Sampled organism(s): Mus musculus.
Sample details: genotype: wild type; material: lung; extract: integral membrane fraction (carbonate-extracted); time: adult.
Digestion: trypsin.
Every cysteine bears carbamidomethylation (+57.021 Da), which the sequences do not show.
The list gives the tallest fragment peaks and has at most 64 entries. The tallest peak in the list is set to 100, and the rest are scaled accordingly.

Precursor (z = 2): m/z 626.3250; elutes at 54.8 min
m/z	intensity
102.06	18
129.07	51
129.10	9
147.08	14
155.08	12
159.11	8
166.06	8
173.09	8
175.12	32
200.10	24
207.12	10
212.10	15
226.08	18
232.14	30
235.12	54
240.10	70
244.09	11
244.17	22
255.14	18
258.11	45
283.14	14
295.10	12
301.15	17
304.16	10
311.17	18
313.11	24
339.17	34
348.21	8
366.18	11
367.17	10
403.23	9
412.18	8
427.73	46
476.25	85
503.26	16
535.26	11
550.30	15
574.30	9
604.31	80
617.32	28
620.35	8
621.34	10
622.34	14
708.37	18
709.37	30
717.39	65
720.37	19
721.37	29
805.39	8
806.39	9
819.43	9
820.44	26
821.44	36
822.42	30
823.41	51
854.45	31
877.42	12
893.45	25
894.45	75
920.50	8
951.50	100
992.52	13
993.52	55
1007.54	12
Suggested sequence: AGATPHITAAEGR
Confidence in the match: very high
PTMs: none
Share of listed intensity explained: 52%
Bonds covered: 9 of 12
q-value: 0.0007
Protein: MICOS complex subunit Mic60 (Immt, Q8CAQ8)
Position in protein: 317-329
What each peak is: imm E (102.06); b2 (129.07); internal AT-18 (155.08); internal AT (173.09); y1 (175.12); b3 (200.10); internal PH-28 (207.12); y2 (232.14); internal PH (235.12); internal AEG-18 (240.10); internal AEG (258.11); b4-18 (283.14); b4 (301.15); y8^2 (427.73); y9^2 (476.25); y5 (503.26); b6 (535.26); y6 (604.31); precursor-18^2 (617.32); y7 (717.39); y8 (854.45); y9 (951.50)